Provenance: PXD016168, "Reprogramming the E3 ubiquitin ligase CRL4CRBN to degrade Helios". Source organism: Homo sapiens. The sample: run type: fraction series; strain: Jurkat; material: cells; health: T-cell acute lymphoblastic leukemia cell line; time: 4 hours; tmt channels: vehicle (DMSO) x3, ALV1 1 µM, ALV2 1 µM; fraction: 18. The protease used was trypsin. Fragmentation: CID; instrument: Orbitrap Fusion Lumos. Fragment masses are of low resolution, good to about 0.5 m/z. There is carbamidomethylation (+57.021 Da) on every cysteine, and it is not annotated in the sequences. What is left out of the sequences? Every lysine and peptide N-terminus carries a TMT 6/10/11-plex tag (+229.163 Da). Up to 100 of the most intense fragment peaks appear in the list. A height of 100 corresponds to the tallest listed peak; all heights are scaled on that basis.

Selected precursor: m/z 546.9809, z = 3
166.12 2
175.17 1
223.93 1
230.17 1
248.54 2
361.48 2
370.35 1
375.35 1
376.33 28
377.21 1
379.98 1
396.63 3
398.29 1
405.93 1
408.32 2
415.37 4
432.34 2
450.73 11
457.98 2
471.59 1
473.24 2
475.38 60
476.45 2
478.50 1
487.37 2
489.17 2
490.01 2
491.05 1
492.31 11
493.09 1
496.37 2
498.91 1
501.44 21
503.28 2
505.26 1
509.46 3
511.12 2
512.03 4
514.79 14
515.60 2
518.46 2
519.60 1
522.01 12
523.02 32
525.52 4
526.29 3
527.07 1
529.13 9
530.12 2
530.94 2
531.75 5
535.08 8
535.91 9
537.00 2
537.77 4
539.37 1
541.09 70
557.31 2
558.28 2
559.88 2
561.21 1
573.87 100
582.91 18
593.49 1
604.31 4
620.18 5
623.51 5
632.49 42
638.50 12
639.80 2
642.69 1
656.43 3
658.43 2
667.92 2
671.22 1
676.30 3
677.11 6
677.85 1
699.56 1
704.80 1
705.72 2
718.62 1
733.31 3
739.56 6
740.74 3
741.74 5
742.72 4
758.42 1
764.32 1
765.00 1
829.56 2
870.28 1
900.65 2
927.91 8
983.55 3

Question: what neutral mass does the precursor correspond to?
1637.921 Da, from (m/z − 1.00728) × 3.

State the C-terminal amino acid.
Lysine (K).

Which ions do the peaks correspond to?
376.33 [y1], 377.21 [y1 iso1], 432.34 [b2], 450.73 [b8^2], 475.38 [y2], 476.45 [y2 iso1], 492.31 [b9-H2O^2], 501.44 [b9^2], 518.46 [y8^2], 541.09 [precursor-H2O^3], 559.88 [y9-H2O^2], 573.87 [b10-H2O^2], 582.91 [b10^2], 623.51 [b11-H2O^2], 632.49 [b11^2], 638.50 [y3], 739.56 [y4], 740.74 [y4 iso1], 829.56 [b7], 983.55 [b9-H2O]

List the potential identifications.
MAATPGAATYVK - almost certain

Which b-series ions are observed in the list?
b2, b7, b8, b9, b10 and b11.

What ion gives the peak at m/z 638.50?
The peak at m/z 638.50 is y3: the last 3 residues (YVK), charge 1+.

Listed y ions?
y1, y2, y3, y4 and y8.